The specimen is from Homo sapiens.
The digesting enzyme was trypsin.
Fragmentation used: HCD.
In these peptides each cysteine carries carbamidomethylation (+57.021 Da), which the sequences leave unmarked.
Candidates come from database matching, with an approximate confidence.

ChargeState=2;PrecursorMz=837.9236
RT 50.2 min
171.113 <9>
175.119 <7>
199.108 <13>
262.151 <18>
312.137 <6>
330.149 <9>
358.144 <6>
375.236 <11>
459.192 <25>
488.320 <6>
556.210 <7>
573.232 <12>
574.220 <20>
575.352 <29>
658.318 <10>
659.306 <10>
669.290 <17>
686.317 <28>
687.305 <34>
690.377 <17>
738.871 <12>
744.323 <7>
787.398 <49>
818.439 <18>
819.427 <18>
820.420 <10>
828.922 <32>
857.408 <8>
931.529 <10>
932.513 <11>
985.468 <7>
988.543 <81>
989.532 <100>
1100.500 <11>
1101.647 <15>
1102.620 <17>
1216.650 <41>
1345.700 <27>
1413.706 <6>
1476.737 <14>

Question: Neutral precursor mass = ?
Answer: Neutral mass: 1673.833 Da; formula: (m/z − 1.00728) × 2.

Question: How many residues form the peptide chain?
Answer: Its length is 15 residues.

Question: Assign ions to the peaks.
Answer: y9 988.543; y14^2 787.398; y11 1216.650; b6 687.305; prec-H2O^2 828.922; y5 575.352; y12 1345.700; b4 459.192; b5 574.220; y7 818.439; y2 262.151; y6 690.377; b6-H2O 669.290; y13 1476.737; b2 199.108; y13^2 738.871; y3 375.236; b10 1100.500; y8 931.529; a6 659.306; b3 330.149; a2 171.113; b8 857.408; b5-H2O 556.210; b7 744.323; b9 985.468; y1 175.119; int(PME) 358.144; b3-H2O 312.137; b13 1413.706; y4 488.320

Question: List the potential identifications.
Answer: TPMEN[Deamidated]IGLQDSLLSR
Confidence in the match: firm

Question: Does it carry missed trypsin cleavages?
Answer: No site was missed.

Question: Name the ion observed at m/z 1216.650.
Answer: The peak at m/z 1216.650 belongs to y11, i.e. the last 11 residues (NIGLQDSLLSR), charge 1+.

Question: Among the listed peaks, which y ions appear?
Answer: y1, y2, y3, y4, y5, y6, y7, y8, y9, y11, y12, y13 and y14.

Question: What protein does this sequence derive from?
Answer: DNA replication licensing factor MCM3 (MCM3, P25205), residues 464 to 478.